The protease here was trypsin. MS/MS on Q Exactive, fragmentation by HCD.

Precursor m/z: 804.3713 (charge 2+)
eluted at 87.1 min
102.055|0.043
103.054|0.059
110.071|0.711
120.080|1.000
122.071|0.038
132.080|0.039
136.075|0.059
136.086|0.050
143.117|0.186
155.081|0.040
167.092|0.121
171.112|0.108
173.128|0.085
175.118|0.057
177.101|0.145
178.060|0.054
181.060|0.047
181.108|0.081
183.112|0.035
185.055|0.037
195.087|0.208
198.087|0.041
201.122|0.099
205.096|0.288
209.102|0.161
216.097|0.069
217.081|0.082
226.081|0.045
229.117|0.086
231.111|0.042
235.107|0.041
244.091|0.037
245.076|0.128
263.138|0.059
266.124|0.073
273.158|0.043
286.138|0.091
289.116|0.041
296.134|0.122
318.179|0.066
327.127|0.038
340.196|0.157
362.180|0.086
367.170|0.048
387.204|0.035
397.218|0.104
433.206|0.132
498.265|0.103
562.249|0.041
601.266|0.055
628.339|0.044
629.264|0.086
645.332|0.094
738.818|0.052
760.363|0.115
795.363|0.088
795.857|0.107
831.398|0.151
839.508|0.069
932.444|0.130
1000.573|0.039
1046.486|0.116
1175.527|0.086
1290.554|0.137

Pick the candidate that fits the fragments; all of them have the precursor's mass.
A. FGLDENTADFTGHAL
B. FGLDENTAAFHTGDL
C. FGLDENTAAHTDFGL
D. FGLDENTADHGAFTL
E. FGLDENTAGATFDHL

Answer: A (FGLDENTADFTGHAL). How many b and y ions match? 15 for A, 11 for B, 11 for C, 12 for D and 11 for E.

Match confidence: firm
Marked peaks:
m/z 340.196: y3
m/z 397.218: y4
m/z 498.265: y5
m/z 645.332: y6
m/z 760.363: y7
m/z 831.398: y8
m/z 932.444: y9
m/z 1046.486: y10
m/z 1175.527: y11
m/z 1290.554: y12
m/z 205.096: b2
m/z 318.179: b3
m/z 433.206: b4
m/z 562.249: b5
m/z 738.818: b14^2+
m/z 177.101: a2
m/z 795.363: parent-H2O^2+
m/z 795.857: parent-NH3^2+
m/z 143.117: internal-GL-CO
m/z 167.092: internal-GH-CO
m/z 171.112: internal-GL
m/z 181.108: internal-HA-CO
m/z 195.087: internal-GH
m/z 198.087: internal-NT-H2O
m/z 201.122: internal-LD-CO
m/z 209.102: internal-HA
m/z 216.097: internal-NT
m/z 217.081: internal-DE-CO
m/z 226.081: internal-EN-H2O
m/z 229.117: internal-LD
m/z 244.091: internal-EN
m/z 245.076: internal-DE
m/z 266.124: internal-GHA
m/z 286.138: internal-GLD
m/z 296.134: internal-TGH
m/z 367.170: internal-TGHA
m/z 102.055: imm. E
m/z 110.071: imm. H
m/z 120.080: imm. F